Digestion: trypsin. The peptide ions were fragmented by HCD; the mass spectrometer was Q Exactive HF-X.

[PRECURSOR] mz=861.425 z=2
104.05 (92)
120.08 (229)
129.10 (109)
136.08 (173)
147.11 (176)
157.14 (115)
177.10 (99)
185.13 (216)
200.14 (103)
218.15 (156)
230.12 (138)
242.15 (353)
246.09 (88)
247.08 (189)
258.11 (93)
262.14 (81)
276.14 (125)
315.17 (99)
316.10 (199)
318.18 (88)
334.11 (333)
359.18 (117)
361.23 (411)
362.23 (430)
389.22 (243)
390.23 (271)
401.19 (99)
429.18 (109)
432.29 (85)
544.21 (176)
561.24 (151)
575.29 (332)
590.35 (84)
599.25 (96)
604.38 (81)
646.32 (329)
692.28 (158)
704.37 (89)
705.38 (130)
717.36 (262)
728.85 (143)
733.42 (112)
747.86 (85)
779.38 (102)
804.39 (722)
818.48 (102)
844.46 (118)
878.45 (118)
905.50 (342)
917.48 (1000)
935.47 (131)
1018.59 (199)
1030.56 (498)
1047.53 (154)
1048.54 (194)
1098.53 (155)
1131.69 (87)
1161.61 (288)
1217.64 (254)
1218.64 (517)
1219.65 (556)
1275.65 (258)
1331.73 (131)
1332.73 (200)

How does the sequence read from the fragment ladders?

In neutral form, the 2+ precursor at m/z 861.425 has a mass of 1720.835 Da.

The y series is read from the C-terminus and starts from water plus a proton (19.018):
y1 147.11: +128.09 = K
y2 262.14: +115.03 = D
y 575.29: +313.15 = an unread stretch
y 646.32: +71.03 = A
y 717.36: +71.04 = A
y 804.39: +87.03 = S
y 917.48: +113.09 = L/I
y 1030.56: +113.08 = L/I
y 1161.61: +131.05 = M
y 1275.65: +114.04 = N
Taking the last y ion from MH+ leaves 446.19 = an unread stretch

b series, N-terminal end first, starting from the mass of a proton (1.007):
b2 247.08: +246.07 = a gap (could be D + M, in either order)
b3 334.11: +87.03 = S
b5 561.24: +227.13 = a gap (could be A + R, or L/I + N, or Q + V, in either order)
b6 692.28: +131.04 = M

Across the two ladders, b 334.11 to the complement of y 1275.65: 113.09 = L/I

From these steps alone: {246.07}SLNMLLSAA{313.15}DK. Read L as L or I.

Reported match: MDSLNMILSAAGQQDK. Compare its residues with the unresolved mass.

246.07 = MD (calculated 246.067)
313.15 = GQQ (calculated 313.139)
Total: 1720.812 Da calculated, 1720.835 Da from the precursor.

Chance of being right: 99%
Annotated peaks: 104.05: imm M, 129.10: y1-H2O, 147.11: y1, 230.12: int SAA, 246.09: int NM, 247.08: b2, 262.14: y2, 315.17: int SLN, 316.10: b3-H2O, 334.11: b3, 359.18: int LNM, 429.18: b4-H2O, 544.21: b5-NH3, 561.24: b5, 575.29: y5, 646.32: y6, 692.28: b6, 717.36: y7, 804.39: y8, 917.48: y9, 1030.56: y10, 1161.61: y11, 1275.65: y12